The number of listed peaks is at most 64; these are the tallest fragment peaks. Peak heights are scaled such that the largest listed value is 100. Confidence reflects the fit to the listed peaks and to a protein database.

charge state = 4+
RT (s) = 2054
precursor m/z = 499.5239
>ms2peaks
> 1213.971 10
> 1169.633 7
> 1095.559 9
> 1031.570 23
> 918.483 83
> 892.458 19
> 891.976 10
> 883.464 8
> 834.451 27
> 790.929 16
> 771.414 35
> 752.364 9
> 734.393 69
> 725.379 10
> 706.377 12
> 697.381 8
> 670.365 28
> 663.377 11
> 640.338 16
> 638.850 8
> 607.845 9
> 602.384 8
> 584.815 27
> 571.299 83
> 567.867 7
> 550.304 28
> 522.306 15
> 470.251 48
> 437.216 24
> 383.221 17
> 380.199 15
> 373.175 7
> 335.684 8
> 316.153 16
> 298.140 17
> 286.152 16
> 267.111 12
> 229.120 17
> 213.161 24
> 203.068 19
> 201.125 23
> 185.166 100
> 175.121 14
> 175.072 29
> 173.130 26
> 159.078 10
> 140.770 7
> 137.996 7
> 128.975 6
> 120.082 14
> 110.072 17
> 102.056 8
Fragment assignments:
mz,ion
175.121,y1+ +R
383.221,y3+ +AH
470.251,y4+ +S
571.299,y5+ +T
286.152,y5++
670.365,y6+ +V
335.684,y6++
771.414,y7+ +T
918.483,y8+ +F
1031.570,y9+ +I
584.815,y10++ +H
734.393,y13++ +GIE
790.929,y14++ +L
834.451,y15++ +S
891.976,y16++ +D
213.161,b2+ +VL
640.338,y11-H2O++
697.381,y12-NH3++
725.379,y13-H2O++
883.464,y16-NH3++
185.166,a2+
159.078,internal-SA
173.130,internal-SL-CO
175.072,internal-DS-CO
201.125,internal-SL
203.068,internal-DS
229.120,internal-LD
267.111,internal-EH
298.140,internal-LDS-H2O
316.153,internal-LDS
373.175,internal-DSLG
437.216,internal-GIEH
102.056,imm E
110.072,imm H
120.082,imm F
Proposed sequence: VLDSLGIEHIFTVTSAHR (prob. 0.99)
Modifications: none; Formula: C89H143N25O27; Theoretical neutral mass: 1994.0585 Da; Mass error: +4.0 ppm; Bond coverage: 13 of 17; Source protein: N5-carboxyaminoimidazole ribonucleotide mutase (purE, A0A4P6HJ30); Precursor neutral mass: 1994.066 Da

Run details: The sample: material: cells; genotype: wild type; treatment: electron donor: methanol; dose: 20 mM; medium: sulfate basal medium with cobalt and vitamin B12; time: mid-exponential phase. Enzyme used for proteolysis: trypsin. MS instrument: Orbitrap Exploris 480 | fragmentation: HCD.